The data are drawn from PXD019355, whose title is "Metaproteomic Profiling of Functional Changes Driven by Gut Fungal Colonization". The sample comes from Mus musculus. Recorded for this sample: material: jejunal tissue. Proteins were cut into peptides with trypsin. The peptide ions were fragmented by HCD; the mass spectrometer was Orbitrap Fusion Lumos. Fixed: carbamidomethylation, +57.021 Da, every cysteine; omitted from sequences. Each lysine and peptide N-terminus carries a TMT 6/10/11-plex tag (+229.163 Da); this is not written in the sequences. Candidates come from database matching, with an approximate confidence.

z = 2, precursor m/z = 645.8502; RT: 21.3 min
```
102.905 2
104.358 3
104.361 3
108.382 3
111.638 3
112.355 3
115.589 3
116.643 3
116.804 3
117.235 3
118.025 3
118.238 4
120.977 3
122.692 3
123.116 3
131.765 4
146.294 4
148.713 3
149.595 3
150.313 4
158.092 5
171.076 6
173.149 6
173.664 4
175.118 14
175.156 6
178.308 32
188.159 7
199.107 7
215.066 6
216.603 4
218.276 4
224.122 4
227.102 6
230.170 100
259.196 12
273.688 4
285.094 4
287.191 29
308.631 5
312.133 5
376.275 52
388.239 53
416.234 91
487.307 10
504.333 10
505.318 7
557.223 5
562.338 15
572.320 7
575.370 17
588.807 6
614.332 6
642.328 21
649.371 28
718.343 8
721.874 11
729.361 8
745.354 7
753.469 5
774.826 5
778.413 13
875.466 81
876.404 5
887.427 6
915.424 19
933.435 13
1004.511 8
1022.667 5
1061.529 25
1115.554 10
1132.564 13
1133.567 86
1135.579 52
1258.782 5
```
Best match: GEPESGEK
Conf.: secure
Modified residues: only the fixed ones | Error: -0.8 ppm | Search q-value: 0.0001 | Protein's organism: Mus musculus | Observed mass: 1289.686 Da | Order not shown by the fragments: none
Ion assignments: intact tag 230.170 | b2 416.234 | y6 875.466 | a2 388.239 | y1 376.275 | b1 287.191 | y4 649.371 | b4 642.328 | b7 915.424 | y3 562.338 | y5 778.413 | a1 259.196 | y2-H2O 487.307 | b5 729.361 | y7 1004.511 | EP-CO internal 199.107 | y2 505.318 | a4 614.332 | a7 887.427 | EP internal 227.102